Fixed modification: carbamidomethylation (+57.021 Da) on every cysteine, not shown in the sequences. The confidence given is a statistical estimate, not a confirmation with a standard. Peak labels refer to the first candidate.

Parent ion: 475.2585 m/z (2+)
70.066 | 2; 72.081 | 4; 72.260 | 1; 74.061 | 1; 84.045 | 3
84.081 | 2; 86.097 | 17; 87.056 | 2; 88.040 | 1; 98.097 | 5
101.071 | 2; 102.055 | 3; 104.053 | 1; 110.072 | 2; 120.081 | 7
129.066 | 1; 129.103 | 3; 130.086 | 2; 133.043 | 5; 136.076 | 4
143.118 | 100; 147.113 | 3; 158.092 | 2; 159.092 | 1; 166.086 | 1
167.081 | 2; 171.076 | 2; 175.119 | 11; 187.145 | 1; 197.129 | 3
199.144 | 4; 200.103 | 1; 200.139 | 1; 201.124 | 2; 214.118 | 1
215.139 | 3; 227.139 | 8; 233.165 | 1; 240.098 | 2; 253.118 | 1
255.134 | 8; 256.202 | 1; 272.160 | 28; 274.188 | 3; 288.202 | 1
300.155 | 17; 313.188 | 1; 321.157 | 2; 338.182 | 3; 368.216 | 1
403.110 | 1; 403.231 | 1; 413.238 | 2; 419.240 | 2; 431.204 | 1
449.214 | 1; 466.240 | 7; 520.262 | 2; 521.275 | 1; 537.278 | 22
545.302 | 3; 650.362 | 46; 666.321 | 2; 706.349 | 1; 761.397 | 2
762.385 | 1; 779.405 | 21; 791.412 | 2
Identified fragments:
175.119 → y1 +R
338.182 → y2 +Y
466.240 → y4 +AG
537.278 → y5 +A
650.362 → y6 +L
300.155 → b3 +DLA
413.238 → b4 +L
158.092 → y1-NH3
321.157 → y2-NH3
449.214 → y4-NH3
88.040 → a1
201.124 → a2
272.160 → a3
101.071 → internal AG-CO
129.066 → internal AG
200.103 → internal AAG
313.188 → internal LAAG
86.097 → imm L/I
136.076 → imm Y
Possible identities:
- DLALAAGYR: very high, 98%
Mass error: -0.5 ppm | Bonds covered: 5 of 8 | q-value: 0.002 | Residues the ladder does not order: D1-A3, A6-G7

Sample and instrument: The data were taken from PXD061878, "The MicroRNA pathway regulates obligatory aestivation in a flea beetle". Biological source: Psylliodes chrysocephalus. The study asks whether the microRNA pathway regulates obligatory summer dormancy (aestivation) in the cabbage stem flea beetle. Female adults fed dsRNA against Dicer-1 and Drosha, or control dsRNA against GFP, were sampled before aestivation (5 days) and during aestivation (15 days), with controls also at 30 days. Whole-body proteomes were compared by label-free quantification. Experimental condition: material: whole body, adult females (pool of 4). Proteolysis: trypsin. Peptides were fragmented with HCD and the spectra were recorded on Q Exactive.